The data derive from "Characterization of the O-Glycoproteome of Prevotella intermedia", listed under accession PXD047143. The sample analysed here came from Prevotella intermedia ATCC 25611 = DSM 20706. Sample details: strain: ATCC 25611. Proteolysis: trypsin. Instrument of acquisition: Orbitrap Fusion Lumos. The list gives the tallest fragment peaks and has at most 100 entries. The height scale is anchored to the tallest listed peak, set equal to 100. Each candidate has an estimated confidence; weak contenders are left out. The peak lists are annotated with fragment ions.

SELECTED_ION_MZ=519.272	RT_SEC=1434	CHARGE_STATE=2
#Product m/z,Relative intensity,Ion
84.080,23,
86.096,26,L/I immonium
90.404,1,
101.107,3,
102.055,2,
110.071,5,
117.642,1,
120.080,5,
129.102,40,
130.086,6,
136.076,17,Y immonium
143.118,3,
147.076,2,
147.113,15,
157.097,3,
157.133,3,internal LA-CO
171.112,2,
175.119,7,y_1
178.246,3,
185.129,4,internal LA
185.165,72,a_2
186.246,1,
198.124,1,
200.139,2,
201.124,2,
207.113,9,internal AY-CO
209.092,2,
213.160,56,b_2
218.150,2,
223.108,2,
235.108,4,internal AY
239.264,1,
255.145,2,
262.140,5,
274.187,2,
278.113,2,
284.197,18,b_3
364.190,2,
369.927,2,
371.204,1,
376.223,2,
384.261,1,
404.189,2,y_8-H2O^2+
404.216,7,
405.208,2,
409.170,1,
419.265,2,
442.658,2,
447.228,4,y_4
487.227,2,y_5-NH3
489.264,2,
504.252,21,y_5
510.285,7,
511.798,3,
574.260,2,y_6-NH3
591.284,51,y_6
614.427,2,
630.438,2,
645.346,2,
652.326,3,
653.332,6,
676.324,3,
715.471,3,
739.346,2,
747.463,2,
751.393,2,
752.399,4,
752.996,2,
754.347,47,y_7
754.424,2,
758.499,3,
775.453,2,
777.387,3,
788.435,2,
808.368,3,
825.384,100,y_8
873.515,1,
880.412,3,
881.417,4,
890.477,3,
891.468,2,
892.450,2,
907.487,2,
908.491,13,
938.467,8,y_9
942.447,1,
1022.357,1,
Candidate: VLAYSGGNTR
Estimated probability: 99%
Formula: C44H72N14O15
Calculated monoisotopic mass: 1036.5302 Da
Share of listed intensity explained: 64%
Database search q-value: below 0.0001
Order taken from the database: G7-T9
Further peaks fit a co-eluting peptide: KGVVYNIDK, charge 2, m/z 518.29; its peaks: 147.113 y_1, 262.140 y_2, 384.261 b_4, 489.264 y_4, 652.326 y_5, 751.393 y_6, 907.487 y_8